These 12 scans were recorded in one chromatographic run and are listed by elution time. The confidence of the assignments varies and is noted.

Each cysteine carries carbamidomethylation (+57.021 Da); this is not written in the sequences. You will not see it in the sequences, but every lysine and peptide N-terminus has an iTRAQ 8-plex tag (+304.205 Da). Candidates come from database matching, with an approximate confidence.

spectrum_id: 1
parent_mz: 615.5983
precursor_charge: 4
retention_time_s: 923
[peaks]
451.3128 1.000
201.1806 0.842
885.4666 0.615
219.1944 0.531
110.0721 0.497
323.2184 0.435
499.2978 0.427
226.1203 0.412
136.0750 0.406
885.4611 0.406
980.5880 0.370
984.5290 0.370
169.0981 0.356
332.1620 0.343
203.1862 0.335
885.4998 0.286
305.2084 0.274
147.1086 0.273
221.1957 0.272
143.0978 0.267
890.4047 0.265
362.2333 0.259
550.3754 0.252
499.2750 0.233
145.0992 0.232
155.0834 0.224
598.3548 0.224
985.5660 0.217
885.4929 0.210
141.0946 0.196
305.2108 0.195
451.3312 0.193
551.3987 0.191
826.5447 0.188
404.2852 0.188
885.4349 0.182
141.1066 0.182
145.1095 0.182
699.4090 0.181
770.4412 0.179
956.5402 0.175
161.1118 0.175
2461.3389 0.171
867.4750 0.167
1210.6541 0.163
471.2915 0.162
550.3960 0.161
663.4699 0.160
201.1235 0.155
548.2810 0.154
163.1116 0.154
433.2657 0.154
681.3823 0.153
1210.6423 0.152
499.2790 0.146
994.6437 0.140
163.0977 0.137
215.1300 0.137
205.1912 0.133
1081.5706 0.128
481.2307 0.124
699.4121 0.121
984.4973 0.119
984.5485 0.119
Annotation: 110.0721 is imm. H | 136.0750 is imm. Y | 305.2108 is cleaved tag | 332.1620 is internal-PAY | 362.2333 is b1+ | 451.3128 is y1+ | 471.2915 is a2+ | 499.2978 is b2+ | 550.3960 is y2+ | 598.3548 is b3+ | 663.4699 is y3+ | 681.3823 is y10-NH3++ | 699.4090 is b4+ | 770.4412 is b5+ | 826.5447 is y4+ | 867.4750 is b6-H2O+ | 885.4666 is b6+ | 956.5402 is a7+ | 984.5485 is b7+ | 994.6437 is y6+ | 1210.6423 is b9+
Call: GHVTADVPQ(deam)PGTPAYIVK [0.45]; GHVTADVPQPGTPAYIVK with an M+1 precursor [0.40]

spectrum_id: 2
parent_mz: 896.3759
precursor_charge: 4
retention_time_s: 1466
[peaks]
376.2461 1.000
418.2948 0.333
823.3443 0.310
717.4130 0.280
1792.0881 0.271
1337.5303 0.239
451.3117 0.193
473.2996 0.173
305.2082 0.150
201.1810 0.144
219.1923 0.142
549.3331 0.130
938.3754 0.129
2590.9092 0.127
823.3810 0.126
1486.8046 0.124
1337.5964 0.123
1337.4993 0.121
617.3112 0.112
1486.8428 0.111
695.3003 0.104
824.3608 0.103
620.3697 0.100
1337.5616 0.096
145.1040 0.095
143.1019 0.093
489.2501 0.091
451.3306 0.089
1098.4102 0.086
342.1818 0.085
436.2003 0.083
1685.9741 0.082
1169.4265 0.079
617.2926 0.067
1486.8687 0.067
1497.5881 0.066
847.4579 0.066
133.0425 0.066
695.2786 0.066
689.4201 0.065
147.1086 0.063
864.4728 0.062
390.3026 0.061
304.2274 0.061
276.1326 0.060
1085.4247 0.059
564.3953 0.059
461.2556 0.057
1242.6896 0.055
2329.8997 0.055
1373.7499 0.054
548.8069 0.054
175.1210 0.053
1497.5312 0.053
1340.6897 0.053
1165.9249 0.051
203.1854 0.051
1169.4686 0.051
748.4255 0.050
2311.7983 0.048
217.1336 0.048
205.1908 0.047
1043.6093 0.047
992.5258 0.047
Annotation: 133.0425 is imm. C(cam) | 175.1210 is y1+ | 342.1818 is internal-PPF | 376.2461 is b1+ | 436.2003 is y3+ | 473.2996 is b2+ | 489.2501 is internal-PPFF | 695.3003 is y5+ | 717.4130 is b4+ | 823.3443 is y6+ | 938.3754 is y7+ | 1085.4247 is y18++ | 1098.4102 is y8+ | 1169.4686 is y9+ | 1337.5303 is y11+ | 1497.5881 is y12+ | 2311.7983 is y19-H2O+ | 2590.9092 is y21+
Call: APPFFQCTCGDTFDHCPAACN(deam)QCVCTR [0.95]
Molecular formula: C141[13C]7H220N43[15N]O48S6; Calculated monoisotopic mass: 3581.4656 Da

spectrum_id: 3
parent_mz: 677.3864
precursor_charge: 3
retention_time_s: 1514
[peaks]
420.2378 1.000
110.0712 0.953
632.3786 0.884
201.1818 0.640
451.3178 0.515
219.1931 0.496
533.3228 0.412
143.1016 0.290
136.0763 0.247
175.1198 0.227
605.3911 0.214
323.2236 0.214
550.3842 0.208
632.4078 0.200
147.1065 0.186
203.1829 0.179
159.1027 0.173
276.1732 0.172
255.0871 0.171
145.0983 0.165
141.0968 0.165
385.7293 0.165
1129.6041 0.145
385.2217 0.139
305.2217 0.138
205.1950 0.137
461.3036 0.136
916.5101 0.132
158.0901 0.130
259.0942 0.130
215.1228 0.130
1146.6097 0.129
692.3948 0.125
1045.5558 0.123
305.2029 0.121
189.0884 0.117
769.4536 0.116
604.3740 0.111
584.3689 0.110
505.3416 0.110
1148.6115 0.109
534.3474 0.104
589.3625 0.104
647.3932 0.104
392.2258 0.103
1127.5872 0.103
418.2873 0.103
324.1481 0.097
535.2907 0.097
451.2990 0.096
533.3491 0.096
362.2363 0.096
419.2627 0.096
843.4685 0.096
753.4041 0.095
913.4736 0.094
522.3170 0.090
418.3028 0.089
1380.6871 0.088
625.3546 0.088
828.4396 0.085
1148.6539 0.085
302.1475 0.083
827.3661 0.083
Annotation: 110.0712 is imm. H | 136.0763 is imm. Y | 385.2217 is b4++ | 420.2378 is b1+ | 451.3178 is y1+ | 533.3228 is b2+ | 550.3842 is y2+ | 769.4536 is b4+ | 916.5101 is b5+ | 1045.5558 is b6+ | 1146.6097 is b7+ | 1380.6871 is b9+
Call: DLVHFETAYVVK with an M+1 precursor [0.99]
Molecular formula: C81[13C]14H149N21[15N]2O25; Calculated monoisotopic mass: 2028.1505 Da

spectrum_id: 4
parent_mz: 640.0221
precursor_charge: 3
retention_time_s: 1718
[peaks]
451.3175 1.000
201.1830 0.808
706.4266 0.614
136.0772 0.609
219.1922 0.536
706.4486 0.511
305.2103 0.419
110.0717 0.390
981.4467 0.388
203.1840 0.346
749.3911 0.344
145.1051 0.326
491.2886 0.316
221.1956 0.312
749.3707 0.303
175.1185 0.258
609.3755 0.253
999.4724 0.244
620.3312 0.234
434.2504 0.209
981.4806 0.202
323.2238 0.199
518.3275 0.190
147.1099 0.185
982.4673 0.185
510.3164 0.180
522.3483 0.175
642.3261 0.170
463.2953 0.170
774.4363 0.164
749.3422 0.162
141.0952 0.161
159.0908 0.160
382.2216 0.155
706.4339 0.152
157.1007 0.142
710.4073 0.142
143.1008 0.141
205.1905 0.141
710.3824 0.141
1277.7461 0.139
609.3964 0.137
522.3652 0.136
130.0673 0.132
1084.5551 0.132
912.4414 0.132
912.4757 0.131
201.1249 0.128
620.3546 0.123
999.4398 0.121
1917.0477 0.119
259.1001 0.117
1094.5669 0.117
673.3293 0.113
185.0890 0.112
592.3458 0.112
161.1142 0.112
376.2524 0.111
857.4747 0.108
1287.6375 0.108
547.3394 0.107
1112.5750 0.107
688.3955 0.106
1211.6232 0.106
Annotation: 136.0772 is imm. Y | 159.0908 is imm. W | 305.2103 is cleaved tag | 451.3175 is y1+ | 463.2953 is a1+ | 491.2886 is b1+ | 522.3483 is y2+ | 592.3458 is a2+ | 609.3964 is y3+ | 620.3312 is b2+ | 706.4339 is y4+ | 749.3707 is b3+ | 912.4414 is b4+ | 981.4467 is b5-H2O+ | 999.4724 is b5+ | 1084.5551 is a6+ | 1094.5669 is b6-H2O+ | 1112.5750 is b6+ | 1211.6232 is b7+ | 1917.0477 is precursor+
Call: WEEYSLVPSAK with an M+1 precursor [0.99]
Molecular formula: C75[13C]14H137N19[15N]2O25; Calculated monoisotopic mass: 1916.0505 Da; Taxon: Arachis hypogaea

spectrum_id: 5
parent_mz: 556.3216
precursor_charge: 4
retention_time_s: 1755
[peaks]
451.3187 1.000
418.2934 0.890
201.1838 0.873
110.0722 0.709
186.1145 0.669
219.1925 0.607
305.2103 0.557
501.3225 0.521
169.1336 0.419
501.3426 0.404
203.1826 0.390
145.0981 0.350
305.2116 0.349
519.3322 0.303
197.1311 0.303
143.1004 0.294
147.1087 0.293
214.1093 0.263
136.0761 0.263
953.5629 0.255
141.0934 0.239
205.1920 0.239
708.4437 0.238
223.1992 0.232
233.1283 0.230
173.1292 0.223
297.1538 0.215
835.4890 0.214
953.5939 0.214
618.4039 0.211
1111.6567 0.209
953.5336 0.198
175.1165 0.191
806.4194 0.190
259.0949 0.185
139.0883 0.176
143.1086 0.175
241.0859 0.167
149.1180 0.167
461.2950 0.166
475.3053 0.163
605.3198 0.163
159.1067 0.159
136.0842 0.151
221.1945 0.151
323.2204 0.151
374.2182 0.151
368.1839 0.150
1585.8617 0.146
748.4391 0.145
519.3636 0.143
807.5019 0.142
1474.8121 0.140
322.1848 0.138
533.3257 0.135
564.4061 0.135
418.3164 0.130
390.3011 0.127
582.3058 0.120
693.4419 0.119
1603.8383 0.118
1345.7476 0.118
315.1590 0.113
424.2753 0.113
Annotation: 110.0722 is imm. H | 136.0761 is imm. Y | 305.2103 is cleaved tag | 322.1848 is internal-LAH | 390.3011 is a1+ | 418.2934 is b1+ | 451.3187 is y1+ | 501.3426 is b2-H2O+ | 519.3322 is b2+ | 618.4039 is b3+ | 693.4419 is y3+ | 953.5629 is y5+ | 1345.7476 is y9+ | 1474.8121 is y10+ | 1585.8617 is y11-H2O+ | 1603.8383 is y11+
Call: ITVEEALAHPYLEK with an M+1 precursor [0.55]

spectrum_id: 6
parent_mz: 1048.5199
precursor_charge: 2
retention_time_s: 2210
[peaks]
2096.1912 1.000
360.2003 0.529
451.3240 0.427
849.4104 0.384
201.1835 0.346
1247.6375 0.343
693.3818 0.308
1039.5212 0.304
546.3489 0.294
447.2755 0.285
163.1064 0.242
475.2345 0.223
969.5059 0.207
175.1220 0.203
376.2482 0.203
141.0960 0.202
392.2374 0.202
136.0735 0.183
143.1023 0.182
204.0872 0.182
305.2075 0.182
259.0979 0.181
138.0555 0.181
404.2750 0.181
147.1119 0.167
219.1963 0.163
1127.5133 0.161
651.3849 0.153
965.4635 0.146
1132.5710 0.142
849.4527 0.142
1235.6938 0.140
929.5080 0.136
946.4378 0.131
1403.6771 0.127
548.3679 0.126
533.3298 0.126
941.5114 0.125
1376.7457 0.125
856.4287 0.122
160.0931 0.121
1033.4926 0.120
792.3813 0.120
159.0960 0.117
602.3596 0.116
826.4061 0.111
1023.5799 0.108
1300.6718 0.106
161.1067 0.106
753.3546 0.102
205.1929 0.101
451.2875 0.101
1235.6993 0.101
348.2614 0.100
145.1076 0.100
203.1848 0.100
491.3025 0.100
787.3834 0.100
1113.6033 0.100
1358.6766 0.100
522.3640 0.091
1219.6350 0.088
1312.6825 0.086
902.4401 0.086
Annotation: 136.0735 is imm. Y | 175.1220 is y1+ | 360.2003 is y3+ | 392.2374 is b1+ | 475.2345 is y4+ | 693.3818 is b4+ | 849.4104 is y7+ | 856.4287 is b5+ | 969.5059 is b6+ | 1039.5212 is precursor-H2O++ | 1127.5133 is y9+ | 1132.5710 is b7+ | 1403.6771 is y11+
Call: SVSDYLYN(deam)NFLN(deam)GQR [0.90]
Molecular formula: C86[13C]7H138N23[15N]O31; Calculated monoisotopic mass: 2095.0165 Da; Taxon: Arachis hypogaea

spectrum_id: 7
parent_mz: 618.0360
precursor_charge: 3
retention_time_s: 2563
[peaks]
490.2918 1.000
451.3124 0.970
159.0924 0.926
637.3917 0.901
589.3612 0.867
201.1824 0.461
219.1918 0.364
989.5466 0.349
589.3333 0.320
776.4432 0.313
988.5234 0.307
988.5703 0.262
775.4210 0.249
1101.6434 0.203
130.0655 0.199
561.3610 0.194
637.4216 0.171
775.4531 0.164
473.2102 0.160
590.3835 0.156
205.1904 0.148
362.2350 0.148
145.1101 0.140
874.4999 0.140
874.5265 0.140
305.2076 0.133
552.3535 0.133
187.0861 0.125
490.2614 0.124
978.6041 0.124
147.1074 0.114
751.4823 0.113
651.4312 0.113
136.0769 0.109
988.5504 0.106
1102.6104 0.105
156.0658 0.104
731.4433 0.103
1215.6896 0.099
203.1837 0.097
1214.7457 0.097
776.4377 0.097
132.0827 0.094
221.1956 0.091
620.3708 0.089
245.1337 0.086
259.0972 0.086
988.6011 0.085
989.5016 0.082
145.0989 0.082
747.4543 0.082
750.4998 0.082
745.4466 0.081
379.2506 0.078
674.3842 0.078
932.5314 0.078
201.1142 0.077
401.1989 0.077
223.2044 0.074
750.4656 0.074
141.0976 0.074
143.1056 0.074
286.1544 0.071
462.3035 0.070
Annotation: 159.0924 is imm. W | 286.1544 is internal-VW | 362.2350 is b1+ | 451.3124 is y1+ | 462.3035 is a2+ | 490.2918 is b2+ | 561.3610 is a3+ | 589.3612 is b3+ | 620.3708 is y2-NH3+ | 637.3917 is y2+ | 745.4466 is y10++ | 775.4531 is b4+ | 874.4999 is b5+ | 988.5504 is b7+ | 1101.6434 is b8+
Call: GQVWVGGLLWK with an M+1 precursor [0.99]
Molecular formula: C75[13C]14H139N21[15N]2O19; Calculated monoisotopic mass: 1850.1028 Da

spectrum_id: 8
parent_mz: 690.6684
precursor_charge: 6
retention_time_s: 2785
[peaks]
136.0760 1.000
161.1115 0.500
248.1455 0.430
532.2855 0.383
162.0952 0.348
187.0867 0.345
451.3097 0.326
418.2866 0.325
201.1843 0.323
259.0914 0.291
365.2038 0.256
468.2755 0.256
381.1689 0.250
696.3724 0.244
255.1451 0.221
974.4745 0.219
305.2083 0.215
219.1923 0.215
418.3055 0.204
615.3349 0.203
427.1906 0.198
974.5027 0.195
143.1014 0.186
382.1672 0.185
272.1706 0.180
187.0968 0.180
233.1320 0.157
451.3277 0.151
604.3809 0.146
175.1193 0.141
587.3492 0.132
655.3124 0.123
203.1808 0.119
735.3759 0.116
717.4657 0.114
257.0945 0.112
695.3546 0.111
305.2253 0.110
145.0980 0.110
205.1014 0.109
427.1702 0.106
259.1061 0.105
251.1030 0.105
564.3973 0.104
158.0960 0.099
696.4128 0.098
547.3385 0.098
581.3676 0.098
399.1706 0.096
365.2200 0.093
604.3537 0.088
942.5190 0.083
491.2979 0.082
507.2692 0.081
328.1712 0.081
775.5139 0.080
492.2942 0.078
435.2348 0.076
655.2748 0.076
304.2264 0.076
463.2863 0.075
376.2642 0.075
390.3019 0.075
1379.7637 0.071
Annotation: 136.0760 is imm. Y | 175.1193 is y1+ | 255.1451 is y2-NH3+ | 272.1706 is y2+ | 390.3019 is a1+ | 435.2348 is y3+ | 532.2855 is y4+ | 581.3676 is b2+ | 695.3546 is y5+ | 974.4745 is b5+
Call: IYDYDVYNDLGNPDVDNSLARPVLGGSSEYPYPR with an M+1 precursor [0.25]; IYDYDVYN(deam)DLGNPDVDNSLARPVLGGSSEYPYPR [0.15]; IYDYDVYNDLGNPDVDN(deam)SLARPVLGGSSEYPYPR [0.10]; IYDYDVYNDLGN(deam)PDVDNSLARPVLGGSSEYPYPR [0.10]

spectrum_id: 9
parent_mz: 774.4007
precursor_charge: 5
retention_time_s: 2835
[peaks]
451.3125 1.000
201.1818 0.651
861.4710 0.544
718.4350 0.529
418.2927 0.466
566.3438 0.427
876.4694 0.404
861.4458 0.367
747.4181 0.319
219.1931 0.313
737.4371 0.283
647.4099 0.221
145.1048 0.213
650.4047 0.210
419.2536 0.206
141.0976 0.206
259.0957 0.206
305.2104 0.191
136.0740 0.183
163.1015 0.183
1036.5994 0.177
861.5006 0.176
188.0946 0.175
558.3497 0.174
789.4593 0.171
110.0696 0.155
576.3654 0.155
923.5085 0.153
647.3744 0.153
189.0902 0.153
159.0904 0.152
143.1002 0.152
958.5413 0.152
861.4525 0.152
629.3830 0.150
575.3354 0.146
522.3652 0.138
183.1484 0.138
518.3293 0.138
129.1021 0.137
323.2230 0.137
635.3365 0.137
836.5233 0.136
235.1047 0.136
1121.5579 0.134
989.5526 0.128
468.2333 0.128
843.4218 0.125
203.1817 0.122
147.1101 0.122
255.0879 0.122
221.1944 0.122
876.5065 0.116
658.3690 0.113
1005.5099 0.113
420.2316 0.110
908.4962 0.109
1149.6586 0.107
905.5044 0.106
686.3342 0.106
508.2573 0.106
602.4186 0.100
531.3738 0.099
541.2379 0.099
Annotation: 110.0696 is imm. H | 136.0740 is imm. Y | 305.2104 is cleaved tag | 418.2927 is b1+ | 451.3125 is y1+ | 522.3652 is y2+ | 558.3497 is b3-H2O+ | 576.3654 is b3+ | 629.3830 is b4-H2O+ | 647.4099 is b4+ | 650.4047 is y4+ | 718.4350 is b5+ | 737.4371 is y5+ | 789.4593 is b6+ | 836.5233 is y6+
Call: LASAAANTVTDAAEAVGHAGYEVGADASGVVSGAAK with an M+1 precursor [0.55]; LASAAAN(deam)TVTDAAEAVGHAGYEVGADASGVVSGAAK [0.25]

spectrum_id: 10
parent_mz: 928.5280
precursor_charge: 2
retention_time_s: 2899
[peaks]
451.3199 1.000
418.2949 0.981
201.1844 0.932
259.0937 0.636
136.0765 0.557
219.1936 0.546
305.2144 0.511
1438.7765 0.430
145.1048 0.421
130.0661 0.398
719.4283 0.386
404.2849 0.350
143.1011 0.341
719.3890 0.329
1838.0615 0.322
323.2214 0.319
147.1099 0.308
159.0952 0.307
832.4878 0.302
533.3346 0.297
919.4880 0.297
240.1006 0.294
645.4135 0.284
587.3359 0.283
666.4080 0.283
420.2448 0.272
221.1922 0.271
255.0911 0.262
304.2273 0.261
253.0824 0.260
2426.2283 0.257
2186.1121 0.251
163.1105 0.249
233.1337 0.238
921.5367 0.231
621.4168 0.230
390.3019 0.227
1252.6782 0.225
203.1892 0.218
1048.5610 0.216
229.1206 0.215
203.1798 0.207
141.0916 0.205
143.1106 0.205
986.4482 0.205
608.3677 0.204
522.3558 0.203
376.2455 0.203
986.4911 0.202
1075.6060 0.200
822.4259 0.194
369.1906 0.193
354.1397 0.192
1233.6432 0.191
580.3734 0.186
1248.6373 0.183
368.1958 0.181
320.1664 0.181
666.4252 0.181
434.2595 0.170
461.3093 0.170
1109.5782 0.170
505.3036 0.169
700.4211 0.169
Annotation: 305.2144 is cleaved tag | 390.3019 is a1+ | 418.2949 is b1+ | 451.3199 is y1+ | 522.3558 is y2+ | 666.4080 is y4+ | 832.4878 is b4+ | 1233.6432 is y9-H2O+
Call: IWDILEDGSAK with an M+1 precursor [0.99]
Molecular formula: C70[13C]14H135N19[15N]2O25; Calculated monoisotopic mass: 1854.0348 Da

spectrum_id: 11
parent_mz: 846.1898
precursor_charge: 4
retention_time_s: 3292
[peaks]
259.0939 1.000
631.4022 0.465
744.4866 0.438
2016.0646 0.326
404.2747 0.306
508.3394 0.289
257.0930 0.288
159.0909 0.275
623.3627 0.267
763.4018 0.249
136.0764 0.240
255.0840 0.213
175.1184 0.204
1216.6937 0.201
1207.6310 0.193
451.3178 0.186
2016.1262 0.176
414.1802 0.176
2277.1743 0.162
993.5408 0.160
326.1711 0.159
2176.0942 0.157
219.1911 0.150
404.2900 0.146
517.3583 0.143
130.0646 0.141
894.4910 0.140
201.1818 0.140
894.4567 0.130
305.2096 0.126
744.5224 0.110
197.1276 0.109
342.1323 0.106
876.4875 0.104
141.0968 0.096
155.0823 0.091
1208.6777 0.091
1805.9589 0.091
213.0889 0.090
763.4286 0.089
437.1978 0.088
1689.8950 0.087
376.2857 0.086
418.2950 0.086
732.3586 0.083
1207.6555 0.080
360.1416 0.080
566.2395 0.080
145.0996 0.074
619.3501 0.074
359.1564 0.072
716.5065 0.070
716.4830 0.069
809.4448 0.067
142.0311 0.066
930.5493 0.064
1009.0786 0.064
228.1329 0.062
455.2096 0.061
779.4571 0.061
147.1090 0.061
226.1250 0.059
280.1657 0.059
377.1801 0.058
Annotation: 136.0764 is imm. Y | 159.0909 is imm. W | 305.2096 is cleaved tag | 376.2857 is a1+ | 377.1801 is internal-NYV | 404.2747 is b1+ | 414.1802 is internal-PGMQ | 451.3178 is y1+ | 508.3394 is y2+ | 517.3583 is b2+ | 623.3627 is y3+ | 631.4022 is b3+ | 744.4866 is b4+ | 779.4571 is y5+ | 894.4910 is y6+ | 930.5493 is b5+ | 993.5408 is y7+ | 1216.6937 is b8+
Call: VLNLWTNAPGMQFYTANYVN(deam)GVN(deam)GK [0.90]
Molecular formula: C140[13C]14H233N37[15N]2O44S; Calculated monoisotopic mass: 3380.7325 Da

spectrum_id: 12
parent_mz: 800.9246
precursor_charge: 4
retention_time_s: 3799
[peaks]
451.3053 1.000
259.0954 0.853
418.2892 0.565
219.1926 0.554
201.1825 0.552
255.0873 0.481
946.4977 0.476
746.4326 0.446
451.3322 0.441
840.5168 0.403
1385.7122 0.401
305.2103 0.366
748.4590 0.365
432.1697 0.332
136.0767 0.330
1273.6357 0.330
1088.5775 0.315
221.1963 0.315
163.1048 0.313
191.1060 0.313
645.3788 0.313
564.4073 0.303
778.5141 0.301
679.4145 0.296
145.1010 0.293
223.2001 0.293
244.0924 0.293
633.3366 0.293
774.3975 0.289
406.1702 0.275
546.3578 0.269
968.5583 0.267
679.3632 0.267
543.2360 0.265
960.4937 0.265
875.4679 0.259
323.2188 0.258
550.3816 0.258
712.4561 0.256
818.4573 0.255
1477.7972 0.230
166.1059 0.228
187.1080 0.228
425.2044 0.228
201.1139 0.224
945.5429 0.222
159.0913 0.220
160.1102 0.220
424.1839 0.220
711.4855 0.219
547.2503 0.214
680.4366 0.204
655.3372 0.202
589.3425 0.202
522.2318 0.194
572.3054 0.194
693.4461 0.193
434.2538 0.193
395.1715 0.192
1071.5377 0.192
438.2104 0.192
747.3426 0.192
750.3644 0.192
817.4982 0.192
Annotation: 136.0767 is imm. Y | 434.2538 is b1+ | 645.3788 is y6+ | 746.4326 is b4+ | 875.4679 is y8+ | 945.5429 is b6+ | 946.4977 is y9+ | 1385.7122 is b9+
Call: EAQLAQYNYILVVGEQEAETGQVSVR with an M+2 precursor [0.75]

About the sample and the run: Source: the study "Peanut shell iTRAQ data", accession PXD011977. In terms of species, the sample is from Arachis hypogaea. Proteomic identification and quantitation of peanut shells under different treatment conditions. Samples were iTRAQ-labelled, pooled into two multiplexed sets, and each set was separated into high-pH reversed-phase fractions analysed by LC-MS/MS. Conditions of this sample: run type: fraction series; material: shell; extract: high-pH reversed-phase peptide fraction; itraq channels: mixed treatment conditions. Digestion of the proteins employed trypsin. Measured on TripleTOF 5600.